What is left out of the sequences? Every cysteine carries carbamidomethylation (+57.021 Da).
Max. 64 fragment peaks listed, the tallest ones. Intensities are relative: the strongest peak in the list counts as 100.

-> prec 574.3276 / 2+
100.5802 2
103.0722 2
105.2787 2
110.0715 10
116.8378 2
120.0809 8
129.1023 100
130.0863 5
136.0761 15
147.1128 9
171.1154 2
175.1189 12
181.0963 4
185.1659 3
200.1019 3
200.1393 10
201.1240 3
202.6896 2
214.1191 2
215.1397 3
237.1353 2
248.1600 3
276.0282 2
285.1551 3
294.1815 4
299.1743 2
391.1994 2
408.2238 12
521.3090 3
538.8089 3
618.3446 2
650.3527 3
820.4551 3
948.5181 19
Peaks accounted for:
120.08,immonium F
129.10,y1-18
130.09,y1-17
147.11,y1
200.10,int GAA
200.14,b2
294.18,y2
299.17,int GAAV
391.20,y3-17
408.22,y3
521.31,y4
538.81,y10^2
650.35,y5
820.46,y7
948.52,y9
Possible sequences:
- AKGAAVEINFK (high, 99%)
Modified residues: none
Elemental formula: C52H86N14O15
Intensity explained: 70%
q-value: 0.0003
Protein: UDP-glucuronosyltransferase 2A3 (UGT2A3, Q6UWM9)
Neutral mass: 1146.641 Da
Residues whose order the peaks leave open: G3-A4, A5-V6

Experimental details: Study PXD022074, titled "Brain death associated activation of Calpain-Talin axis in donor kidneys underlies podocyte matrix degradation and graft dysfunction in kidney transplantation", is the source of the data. Origin (species): Homo sapiens. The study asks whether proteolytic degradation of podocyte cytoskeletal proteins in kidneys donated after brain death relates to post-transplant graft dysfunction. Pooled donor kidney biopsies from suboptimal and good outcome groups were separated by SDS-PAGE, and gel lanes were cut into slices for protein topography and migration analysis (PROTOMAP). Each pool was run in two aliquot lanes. Recorded for this sample: run type: fraction series; material: kidney cortex biopsy, pooled; fraction: gel slice 13. The digestion used trypsin. Spectrometer: Q Exactive HF.